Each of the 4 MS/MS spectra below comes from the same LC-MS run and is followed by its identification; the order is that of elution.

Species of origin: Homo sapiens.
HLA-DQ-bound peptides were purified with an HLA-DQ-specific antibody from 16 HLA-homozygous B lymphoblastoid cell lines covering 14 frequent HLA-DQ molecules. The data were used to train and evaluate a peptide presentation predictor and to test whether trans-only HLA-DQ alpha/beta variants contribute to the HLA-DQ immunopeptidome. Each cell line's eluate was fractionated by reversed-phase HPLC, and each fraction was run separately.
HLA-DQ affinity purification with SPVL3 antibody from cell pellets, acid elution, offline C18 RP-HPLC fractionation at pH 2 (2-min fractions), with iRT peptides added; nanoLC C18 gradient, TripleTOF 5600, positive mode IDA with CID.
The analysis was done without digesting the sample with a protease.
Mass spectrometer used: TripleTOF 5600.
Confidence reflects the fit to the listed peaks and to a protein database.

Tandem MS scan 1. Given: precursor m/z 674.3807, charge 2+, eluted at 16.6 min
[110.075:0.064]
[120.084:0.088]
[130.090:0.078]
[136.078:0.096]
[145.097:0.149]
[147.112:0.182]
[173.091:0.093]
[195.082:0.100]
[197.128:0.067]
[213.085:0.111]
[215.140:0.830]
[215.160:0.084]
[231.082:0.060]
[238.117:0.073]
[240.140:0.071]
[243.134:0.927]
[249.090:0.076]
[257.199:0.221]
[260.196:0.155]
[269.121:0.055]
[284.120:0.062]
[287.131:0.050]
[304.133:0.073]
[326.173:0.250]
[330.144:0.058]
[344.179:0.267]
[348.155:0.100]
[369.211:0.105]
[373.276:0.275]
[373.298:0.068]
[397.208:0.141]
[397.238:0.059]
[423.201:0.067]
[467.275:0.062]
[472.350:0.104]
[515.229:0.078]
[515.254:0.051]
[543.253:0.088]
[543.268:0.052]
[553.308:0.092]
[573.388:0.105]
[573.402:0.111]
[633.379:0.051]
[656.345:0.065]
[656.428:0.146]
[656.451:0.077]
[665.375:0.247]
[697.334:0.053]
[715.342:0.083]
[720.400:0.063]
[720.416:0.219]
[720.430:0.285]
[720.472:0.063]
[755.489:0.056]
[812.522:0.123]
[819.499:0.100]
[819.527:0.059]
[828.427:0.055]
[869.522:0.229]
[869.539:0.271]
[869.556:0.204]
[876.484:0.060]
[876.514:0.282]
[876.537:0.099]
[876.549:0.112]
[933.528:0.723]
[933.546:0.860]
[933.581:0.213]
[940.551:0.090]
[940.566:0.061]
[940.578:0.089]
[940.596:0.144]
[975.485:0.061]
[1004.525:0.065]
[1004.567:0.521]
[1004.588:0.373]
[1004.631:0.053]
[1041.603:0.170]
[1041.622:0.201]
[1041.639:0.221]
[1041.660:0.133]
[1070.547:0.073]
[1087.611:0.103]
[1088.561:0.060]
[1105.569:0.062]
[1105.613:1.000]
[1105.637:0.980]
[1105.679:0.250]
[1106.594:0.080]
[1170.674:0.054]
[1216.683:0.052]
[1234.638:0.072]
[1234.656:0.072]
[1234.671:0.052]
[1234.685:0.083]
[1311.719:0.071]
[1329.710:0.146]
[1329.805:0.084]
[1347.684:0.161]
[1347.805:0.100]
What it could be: {"IETAGGVM(ox)TVLIK": "confident"}
Modifications: oxidation on M8; Matched intensity: 49%
Identified fragments: 145.097 (internal TA-CO), 147.112 (y1), 173.091 (internal TA), 215.140 (a2), 243.134 (b2), 249.090 (internal M(ox)T), 260.196 (y2), 304.133 (internal GVM(ox)), 326.173 (b3-H2O), 344.179 (b3), 373.276 (y3), 397.208 (b4-H2O), 467.275 (y9^2), 472.350 (y4), 553.308 (y11^2), 573.402 (y5), 665.375 (precursor-H2O^2), 720.430 (y6), 812.522 (y8-CH4SO), 819.499 (y7), 869.539 (y9-CH4SO), 876.514 (y8), 933.546 (y9), 940.578 (y10-CH4SO), 975.485 (b10), 1004.588 (y10), 1041.622 (y11-CH4SO), 1070.547 (b11-H2O), 1087.611 (y11-H2O), 1088.561 (b11), 1105.637 (y11), 1170.674 (y12-CH4SO), 1216.683 (y12-H2O), 1234.671 (y12)

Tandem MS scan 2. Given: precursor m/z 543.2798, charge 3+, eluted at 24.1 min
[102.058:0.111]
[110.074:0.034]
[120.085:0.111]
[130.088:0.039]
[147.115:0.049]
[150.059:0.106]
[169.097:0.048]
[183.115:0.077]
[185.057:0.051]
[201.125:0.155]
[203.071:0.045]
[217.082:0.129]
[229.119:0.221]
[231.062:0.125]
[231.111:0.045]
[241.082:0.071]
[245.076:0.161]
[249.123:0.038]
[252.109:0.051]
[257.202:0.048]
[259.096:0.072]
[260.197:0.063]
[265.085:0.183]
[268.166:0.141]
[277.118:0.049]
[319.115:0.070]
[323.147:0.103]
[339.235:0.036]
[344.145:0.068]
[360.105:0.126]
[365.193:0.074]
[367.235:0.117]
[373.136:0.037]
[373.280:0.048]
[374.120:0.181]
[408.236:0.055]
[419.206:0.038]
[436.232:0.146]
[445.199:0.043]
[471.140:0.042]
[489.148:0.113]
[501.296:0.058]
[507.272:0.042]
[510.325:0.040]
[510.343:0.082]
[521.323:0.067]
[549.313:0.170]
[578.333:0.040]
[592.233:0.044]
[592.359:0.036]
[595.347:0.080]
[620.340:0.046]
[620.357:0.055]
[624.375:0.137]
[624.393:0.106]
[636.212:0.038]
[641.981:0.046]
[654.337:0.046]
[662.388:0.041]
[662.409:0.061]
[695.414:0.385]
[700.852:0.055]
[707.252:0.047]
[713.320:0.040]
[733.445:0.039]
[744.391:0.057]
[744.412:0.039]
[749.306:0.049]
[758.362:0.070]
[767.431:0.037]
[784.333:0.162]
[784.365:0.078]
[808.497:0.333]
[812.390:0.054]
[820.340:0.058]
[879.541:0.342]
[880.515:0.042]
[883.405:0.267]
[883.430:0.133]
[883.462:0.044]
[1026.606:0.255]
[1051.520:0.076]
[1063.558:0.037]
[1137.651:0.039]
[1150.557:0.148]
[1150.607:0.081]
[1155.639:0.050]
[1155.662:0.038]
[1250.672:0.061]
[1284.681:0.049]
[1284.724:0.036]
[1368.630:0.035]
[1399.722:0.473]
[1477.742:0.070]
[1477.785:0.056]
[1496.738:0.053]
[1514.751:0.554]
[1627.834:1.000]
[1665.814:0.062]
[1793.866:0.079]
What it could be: {"LDDEEFALANHLIK": "confident"}
Modifications: none; Matched intensity: 52%
Identified fragments: 110.074 (Imm-H), 130.088 (y1-NH3), 147.115 (y1), 201.125 (a2), 229.119 (b2), 260.197 (y2), 323.147 (internal ANH), 344.145 (b3), 360.105 (internal DDE), 365.193 (internal NHL), 373.280 (y3), 374.120 (internal DEE), 436.232 (internal LANH), 489.148 (internal DDEE), 510.343 (y4), 578.333 (y10^2), 624.375 (y5), 695.414 (y6), 749.306 (b6), 808.497 (y7), 820.340 (b7), 879.541 (y8), 1026.606 (y9), 1137.651 (y10-H2O), 1155.662 (y10), 1284.681 (y11), 1368.630 (b12), 1399.722 (y12), 1496.738 (y13-H2O), 1514.751 (y13), 1627.834 (precursor)

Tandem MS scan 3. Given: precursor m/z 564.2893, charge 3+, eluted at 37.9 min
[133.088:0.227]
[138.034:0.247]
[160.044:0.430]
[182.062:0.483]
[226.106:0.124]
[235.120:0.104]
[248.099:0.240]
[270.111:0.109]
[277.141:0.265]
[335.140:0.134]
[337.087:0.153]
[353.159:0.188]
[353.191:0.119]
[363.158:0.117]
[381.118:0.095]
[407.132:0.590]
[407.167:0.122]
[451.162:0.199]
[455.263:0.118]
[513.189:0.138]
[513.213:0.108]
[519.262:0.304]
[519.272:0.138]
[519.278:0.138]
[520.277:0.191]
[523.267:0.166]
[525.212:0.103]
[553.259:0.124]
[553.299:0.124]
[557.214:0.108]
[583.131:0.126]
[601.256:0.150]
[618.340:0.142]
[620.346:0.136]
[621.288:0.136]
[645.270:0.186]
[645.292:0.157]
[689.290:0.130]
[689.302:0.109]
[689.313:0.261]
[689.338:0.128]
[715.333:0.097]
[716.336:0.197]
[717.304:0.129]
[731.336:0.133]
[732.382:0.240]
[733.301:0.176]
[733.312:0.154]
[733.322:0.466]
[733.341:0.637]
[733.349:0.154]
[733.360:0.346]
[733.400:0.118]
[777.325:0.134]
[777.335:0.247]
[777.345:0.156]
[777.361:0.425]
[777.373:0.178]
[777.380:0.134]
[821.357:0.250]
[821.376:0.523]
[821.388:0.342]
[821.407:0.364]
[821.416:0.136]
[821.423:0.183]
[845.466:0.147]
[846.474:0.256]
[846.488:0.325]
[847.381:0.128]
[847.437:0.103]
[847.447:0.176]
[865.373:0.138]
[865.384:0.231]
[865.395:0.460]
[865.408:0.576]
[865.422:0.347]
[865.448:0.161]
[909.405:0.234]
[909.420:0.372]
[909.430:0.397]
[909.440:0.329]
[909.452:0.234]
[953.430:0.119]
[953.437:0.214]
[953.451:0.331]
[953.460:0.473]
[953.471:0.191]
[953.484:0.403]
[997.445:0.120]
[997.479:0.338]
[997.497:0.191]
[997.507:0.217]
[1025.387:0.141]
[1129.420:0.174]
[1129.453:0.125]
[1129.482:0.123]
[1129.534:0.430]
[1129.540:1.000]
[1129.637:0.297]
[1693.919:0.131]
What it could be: {"FDIDANGILNVSAVDK": "probable"}
Modifications: none; Matched intensity: 4%
Identified fragments: 519.278 (y5), 618.340 (y6), 732.382 (y7), 733.312 (b7), 845.466 (y8)

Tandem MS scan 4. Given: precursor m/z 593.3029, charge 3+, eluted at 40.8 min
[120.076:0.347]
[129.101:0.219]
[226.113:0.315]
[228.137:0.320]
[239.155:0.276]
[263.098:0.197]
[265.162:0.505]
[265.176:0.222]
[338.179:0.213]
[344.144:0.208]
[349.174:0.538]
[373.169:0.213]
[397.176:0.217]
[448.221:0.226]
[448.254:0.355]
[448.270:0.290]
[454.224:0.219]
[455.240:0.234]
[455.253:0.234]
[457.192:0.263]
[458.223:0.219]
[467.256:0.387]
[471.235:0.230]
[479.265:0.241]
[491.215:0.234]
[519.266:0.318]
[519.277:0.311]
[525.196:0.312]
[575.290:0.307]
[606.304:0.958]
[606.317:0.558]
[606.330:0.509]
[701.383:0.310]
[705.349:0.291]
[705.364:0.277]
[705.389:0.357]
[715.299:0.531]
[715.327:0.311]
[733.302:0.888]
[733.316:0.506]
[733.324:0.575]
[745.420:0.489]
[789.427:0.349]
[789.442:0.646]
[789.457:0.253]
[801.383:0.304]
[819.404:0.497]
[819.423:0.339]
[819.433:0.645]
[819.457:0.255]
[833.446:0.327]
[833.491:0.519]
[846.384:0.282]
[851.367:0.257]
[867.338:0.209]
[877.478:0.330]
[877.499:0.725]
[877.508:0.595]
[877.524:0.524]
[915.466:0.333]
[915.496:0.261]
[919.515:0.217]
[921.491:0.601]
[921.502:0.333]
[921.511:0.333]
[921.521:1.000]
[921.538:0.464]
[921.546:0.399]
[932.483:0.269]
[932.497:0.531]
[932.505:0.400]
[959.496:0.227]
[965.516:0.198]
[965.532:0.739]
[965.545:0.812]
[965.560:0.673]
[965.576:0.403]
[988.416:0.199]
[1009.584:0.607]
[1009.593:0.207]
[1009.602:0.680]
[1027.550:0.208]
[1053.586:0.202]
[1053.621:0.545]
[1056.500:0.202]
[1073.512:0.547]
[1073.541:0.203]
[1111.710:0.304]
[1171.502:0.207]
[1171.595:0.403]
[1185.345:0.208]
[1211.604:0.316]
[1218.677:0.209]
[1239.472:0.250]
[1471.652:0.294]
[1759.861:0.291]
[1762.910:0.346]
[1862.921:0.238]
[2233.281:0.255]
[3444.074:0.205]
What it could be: {"FDIDANGILNVSAVDKS": "confident"}
Modifications: none; Matched intensity: 16%
Identified fragments: 263.098 (b2), 349.174 (y3), 491.215 (b4), 519.277 (y5), 606.304 (y6), 705.389 (y7), 715.299 (b7-H2O), 733.316 (b7), 819.423 (y8), 846.384 (b8), 915.466 (y9-NH3), 932.505 (y9), 959.496 (b9), 1056.500 (b10-NH3), 1073.512 (b10)